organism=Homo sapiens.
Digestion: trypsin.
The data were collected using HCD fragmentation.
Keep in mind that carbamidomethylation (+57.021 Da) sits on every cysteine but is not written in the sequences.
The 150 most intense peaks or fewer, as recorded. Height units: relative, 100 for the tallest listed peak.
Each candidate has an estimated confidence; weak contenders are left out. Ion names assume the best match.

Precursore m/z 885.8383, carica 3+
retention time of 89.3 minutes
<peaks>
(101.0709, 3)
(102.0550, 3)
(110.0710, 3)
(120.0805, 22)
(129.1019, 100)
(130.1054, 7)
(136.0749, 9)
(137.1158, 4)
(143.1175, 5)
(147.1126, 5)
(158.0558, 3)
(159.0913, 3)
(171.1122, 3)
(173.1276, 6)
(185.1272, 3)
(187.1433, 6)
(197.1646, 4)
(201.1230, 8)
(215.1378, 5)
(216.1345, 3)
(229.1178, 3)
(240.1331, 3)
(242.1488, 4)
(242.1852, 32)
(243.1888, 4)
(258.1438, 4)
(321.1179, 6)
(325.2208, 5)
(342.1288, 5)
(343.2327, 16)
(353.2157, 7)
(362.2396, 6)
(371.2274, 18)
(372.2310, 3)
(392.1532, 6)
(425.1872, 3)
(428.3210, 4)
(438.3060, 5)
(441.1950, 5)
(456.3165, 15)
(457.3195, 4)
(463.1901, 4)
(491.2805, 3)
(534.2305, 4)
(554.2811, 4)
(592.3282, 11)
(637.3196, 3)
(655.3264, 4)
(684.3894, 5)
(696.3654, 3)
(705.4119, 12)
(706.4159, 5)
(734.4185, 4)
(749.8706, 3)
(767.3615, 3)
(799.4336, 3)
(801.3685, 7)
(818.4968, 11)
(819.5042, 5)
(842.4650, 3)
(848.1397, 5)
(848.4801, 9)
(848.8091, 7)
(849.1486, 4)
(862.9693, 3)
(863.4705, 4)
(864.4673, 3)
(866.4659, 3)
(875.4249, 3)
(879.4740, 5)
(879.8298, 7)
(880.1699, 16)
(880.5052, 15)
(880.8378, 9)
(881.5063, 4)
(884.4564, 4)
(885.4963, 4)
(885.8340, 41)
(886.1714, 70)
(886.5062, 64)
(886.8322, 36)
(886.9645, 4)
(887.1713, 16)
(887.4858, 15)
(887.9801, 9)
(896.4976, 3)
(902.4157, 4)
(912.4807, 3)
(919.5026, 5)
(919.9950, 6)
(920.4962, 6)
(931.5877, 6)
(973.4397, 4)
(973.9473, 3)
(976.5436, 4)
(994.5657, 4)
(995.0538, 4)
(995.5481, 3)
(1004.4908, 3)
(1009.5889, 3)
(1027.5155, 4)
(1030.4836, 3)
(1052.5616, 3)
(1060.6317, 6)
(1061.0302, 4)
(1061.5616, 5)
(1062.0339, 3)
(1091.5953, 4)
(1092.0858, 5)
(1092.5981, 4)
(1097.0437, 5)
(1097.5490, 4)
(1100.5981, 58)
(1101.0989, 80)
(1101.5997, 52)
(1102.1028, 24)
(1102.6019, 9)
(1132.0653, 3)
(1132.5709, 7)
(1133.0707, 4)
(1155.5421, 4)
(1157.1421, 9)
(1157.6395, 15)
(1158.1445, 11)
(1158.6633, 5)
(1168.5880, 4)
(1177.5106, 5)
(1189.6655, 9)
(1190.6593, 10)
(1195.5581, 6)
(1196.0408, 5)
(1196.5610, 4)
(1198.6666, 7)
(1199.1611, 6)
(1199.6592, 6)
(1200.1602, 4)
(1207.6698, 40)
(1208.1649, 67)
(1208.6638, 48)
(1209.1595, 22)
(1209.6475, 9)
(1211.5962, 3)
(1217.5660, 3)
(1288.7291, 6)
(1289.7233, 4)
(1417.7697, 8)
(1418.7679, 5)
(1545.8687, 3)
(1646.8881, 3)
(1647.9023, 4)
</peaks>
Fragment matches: 147.1126 -> y1+ +K, 362.2396 -> y3+ +SK, 491.2805 -> y4+ +E, 592.3282 -> y5+ +T, 705.4119 -> y6+ +L, 818.4968 -> y7+ +I, 931.5877 -> y8+ +L, 1060.6317 -> y9+ +E, 1189.6655 -> y10+ +E, 1288.7291 -> y11+ +V, 1417.7697 -> y12+ +E, 1545.8687 -> y13+ +K, 994.5657 -> y17++, 1100.5981 -> y19++ +PD, 1157.1421 -> y20++ +L, 1207.6698 -> y21++ +T, 848.1397 -> y22+++ +K, 242.1852 -> b2+ +LK, 343.2327 -> b3+ +T, 456.3165 -> b4+ +L, 896.4976 -> b8+, 1009.5889 -> b9+ +L, 684.3894 -> b12++ +TKE, 862.9693 -> b15++ +VEE, 919.5026 -> b16++ +L, 129.1019 -> y1-H2O+, 1091.5953 -> y19-H2O++, 1198.6666 -> y21-H2O++, 325.2208 -> b3-H2O+, 438.3060 -> b4-H2O+, 879.4740 -> b8-NH3+, 428.3210 -> a4+, 879.8298 -> parent-H2O+++, 880.1699 -> parent-NH3+++, 885.8340 -> parent+++, 342.1288 -> internal PDE, 441.1950 -> internal PDEV, 554.2811 -> internal PDEVL, 655.3264 -> internal PDEVLT, 102.0550 -> immonium E, 130.1054 -> y1-H2O+ M+1, 243.1888 -> b2+ M+1, 457.3195 -> b4+ M+1, 706.4159 -> y6+ M+1, 819.5042 -> y7+ M+1, 848.4801 -> y22+++ M+1, 848.8091 -> y22+++ M+2, 849.1486 -> y22+++ M+3, 863.4705 -> b15++ M+1, 880.5052 -> parent-NH3+++ M+1, 880.8378 -> parent-NH3+++ M+2, 886.1714 -> parent+++ M+1, 886.5062 -> parent+++ M+2, 1101.0989 -> y19++ M+1, 1101.5997 -> y19++ M+2, 1102.1028 -> y19++ M+3, 1157.6395 -> y20++ M+1, 1158.1445 -> y20++ M+2, 1190.6593 -> y10+ M+1, 1199.1611 -> y21-H2O++ M+1, 1199.6592 -> y21-H2O++ M+2, 1200.1602 -> y21-H2O++ M+3, 1208.1649 -> y21++ M+1, 1208.6638 -> y21++ M+2, 1209.1595 -> y21++ M+3, 1289.7233 -> y11+ M+1, 1418.7679 -> y12+ M+1
Interpretation: LKTLPDEVLTKEVEELILTESKK
Probability: 0.99
Molecular formula: C119H207N27O40; Error: -2.4 ppm; Cleavages seen: 19 of 22; Protein: Apoptosis inhibitor 5 (API5, Q9BZZ5); Position in protein: 159-181; Observed mass: 2654.493 Da